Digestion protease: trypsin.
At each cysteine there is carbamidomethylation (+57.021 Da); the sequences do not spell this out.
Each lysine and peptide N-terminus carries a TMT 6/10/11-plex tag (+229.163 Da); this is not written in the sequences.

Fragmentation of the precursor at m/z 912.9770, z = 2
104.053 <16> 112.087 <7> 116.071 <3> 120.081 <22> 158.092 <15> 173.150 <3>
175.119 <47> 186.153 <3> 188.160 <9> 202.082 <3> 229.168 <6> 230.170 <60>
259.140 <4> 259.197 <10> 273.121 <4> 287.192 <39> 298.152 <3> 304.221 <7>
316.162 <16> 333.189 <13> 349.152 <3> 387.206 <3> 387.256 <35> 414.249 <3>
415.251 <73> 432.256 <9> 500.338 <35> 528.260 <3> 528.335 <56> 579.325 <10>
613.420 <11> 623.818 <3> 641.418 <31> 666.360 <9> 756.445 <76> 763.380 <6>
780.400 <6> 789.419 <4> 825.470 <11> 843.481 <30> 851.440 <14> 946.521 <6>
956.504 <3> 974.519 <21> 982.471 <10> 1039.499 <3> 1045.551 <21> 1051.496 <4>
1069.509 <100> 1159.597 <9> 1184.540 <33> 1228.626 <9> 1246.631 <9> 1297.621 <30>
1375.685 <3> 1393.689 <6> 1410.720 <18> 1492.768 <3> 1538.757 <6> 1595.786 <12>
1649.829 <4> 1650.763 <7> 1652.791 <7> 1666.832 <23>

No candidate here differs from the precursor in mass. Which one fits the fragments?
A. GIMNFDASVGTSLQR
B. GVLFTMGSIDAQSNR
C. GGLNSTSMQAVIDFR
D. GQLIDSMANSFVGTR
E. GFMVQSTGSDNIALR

D, which is GQLIDSMANSFVGTR.

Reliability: 99%
Ions assigned: 104.053 imm M, 112.087 imm R-NH3, 120.081 imm F, 158.092 y1-NH3+, 175.119 y1+, 202.082 int NS, 230.170 whole tag, 259.140 y2-NH3+, 259.197 a1+, 273.121 int ANS, 287.192 b1+, 316.162 y3-NH3+, 333.189 y3+, 349.152 int NSF, 387.256 a2+, 414.249 y4-H2O+, 415.251 b2+, 432.256 y4+, 500.338 a3+, 528.335 b3+, 579.325 y5+, 613.420 a4+, 641.418 b4+, 666.360 y6+, 756.445 b5+, 763.380 y7-NH3+, 780.400 y7+, 825.470 b6-H2O+, 843.481 b6+, 851.440 y8+, 946.521 a7+, 956.504 b7-H2O+, 974.519 b7+, 982.471 y9+, 1045.551 b8+, 1051.496 y10-H2O+, 1069.509 y10+, 1159.597 b9+, 1184.540 y11+, 1228.626 b10-H2O+, 1246.631 b10+, 1297.621 y12+, 1375.685 b11-H2O+, 1393.689 b11+, 1492.768 b12+, 1538.757 y14+